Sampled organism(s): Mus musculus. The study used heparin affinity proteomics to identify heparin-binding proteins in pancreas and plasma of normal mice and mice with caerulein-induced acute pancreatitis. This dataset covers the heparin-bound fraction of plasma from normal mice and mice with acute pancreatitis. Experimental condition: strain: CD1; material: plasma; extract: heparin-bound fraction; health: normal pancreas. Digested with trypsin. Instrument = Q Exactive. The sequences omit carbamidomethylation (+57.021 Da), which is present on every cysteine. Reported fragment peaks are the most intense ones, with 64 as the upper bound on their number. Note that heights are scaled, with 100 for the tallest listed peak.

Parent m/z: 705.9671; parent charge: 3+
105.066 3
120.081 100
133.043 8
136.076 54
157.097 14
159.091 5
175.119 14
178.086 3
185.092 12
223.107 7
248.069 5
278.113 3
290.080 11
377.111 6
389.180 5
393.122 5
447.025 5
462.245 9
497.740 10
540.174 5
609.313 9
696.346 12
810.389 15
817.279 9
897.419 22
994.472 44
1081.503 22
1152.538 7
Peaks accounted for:
y1 +R	175.119
y3 +WT	462.245
y4 +F	609.313
y5 +S	696.346
y6 +N	810.389
y7 +S	897.419
y8 +P	994.472
y8^2	497.740
y9 +S	1081.503
y10 +A	1152.538
b4	540.174
b6 +YN	817.279
b3-18	393.122
a2	223.107
internal-SP-28	157.097
internal-SP	185.092
internal-SC	248.069
internal-YN	278.113
internal-CE	290.080
internal-SCE	377.111
Imm-F	120.081
Imm-C(cam)	133.043
Imm-Y	136.076
Imm-W	159.091
Likeliest peptide: YSCEYNFASPSNSFWTR
How sure: near certain, 99%
Chemical formula: C95H126N24O30S
Mass error: +0.1 ppm
Matched intensity: 96%
Backbone bonds with an ion: 11 of 16
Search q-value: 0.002
Source protein: Complement factor H-related 1 (Cfhr1, Q61406)
Taxon: Mus musculus
Observed mass: 2114.879 Da
Order not fixed by the main ion series: Y1-E4, Y5-N6, W15-T16